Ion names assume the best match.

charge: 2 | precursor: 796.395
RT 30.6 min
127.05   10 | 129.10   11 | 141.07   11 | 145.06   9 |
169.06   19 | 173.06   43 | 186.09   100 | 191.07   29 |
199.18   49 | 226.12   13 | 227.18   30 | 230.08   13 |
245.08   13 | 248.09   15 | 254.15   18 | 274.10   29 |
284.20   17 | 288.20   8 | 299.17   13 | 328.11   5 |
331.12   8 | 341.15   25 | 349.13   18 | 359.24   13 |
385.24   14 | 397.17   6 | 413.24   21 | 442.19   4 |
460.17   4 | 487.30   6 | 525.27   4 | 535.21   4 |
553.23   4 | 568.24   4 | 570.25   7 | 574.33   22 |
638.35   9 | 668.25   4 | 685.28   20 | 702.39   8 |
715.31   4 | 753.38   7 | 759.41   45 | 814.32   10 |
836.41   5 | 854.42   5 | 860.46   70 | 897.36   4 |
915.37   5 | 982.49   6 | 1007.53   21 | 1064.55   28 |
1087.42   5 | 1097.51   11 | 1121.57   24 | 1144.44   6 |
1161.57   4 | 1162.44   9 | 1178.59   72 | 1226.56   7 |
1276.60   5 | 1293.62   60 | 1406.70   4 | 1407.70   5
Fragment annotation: 288.20 is y2, 359.24 is y3, 487.30 is y4, 574.33 is y5, 702.39 is y6, 759.41 is y7, 860.46 is y8, 1007.53 is y9, 1064.55 is y10, 1121.57 is y11, 1178.59 is y12, 1293.62 is y13, 1406.70 is y14, 186.09 is b2, 299.17 is b3, 1161.57 is y12-NH3, 1276.60 is y13-NH3, 169.06 is b2-NH3, 397.17 is b4-NH3, 568.24 is b7-NH3, 715.31 is b8-NH3, 145.06 is internal DG-CO, 173.06 is internal DG, 230.08 is internal DGG, 1407.70 is y14 iso1
Best candidate: ANLDGGGFTGQSQALR
Assignment confidence: 99%
Molecular formula: C66H106N22O24
Matched intensity: 56%
Backbone bonds with an ion: 13 of 15
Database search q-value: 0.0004
Observed mass: 1590.775 Da
Residues whose order the peaks leave open: A1-N2, L15-R16

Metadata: Digest: trypsin. Which instrument? Q Exactive HF.